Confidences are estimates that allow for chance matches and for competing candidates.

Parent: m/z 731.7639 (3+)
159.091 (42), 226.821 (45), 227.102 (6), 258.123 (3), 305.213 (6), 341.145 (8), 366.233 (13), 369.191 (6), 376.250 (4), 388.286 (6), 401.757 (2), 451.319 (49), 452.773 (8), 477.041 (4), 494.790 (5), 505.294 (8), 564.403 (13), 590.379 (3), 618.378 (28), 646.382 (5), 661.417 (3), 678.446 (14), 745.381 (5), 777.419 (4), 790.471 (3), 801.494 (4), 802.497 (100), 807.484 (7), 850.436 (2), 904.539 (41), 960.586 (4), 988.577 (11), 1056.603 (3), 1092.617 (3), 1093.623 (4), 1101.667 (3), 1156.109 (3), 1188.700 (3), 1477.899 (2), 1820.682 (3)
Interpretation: [TMTpro]-AELLAWISTPENIK[TMTpro] (0.99)
Formula: C89[13C]14H167N19[15N]4O28
Monoisotopic mass: 2192.2702 Da
Precursor mass error: -0.2 ppm
Share of listed intensity explained: 76%
Protein's organism: Bdellovibrio bacteriovorus
Residues whose order the peaks leave open: L4-A5
Fragment ions: y1 (451.319); y2 (564.403); y3 (678.446); y4 (807.484); y5 (904.539); y5^2 (452.773); y7 (1092.617); b1 (376.250); b2 (505.294); b3 (618.378); b5 (802.497); b6 (988.577); b7 (1101.667); b8 (1188.700); y3-NH3 (661.417); a3 (590.379); a6 (960.586); int PE (227.102); int AW (258.123); int PEN (341.145); immonium W (159.091); intact tag (305.213); y7+i (1093.623)

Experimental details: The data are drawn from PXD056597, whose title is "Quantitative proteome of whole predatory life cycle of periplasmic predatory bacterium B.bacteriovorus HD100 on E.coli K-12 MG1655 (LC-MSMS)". Sample source (organism): Bdellovibrio bacteriovorus HD100. Sample details: strain: HD100 and K-12 MG1655; material: cell pellet; genotype: wild type; medium: Ca/HEPES buffer. Digestion was done with trypsin. Instrument for these spectra: Orbitrap Fusion Lumos.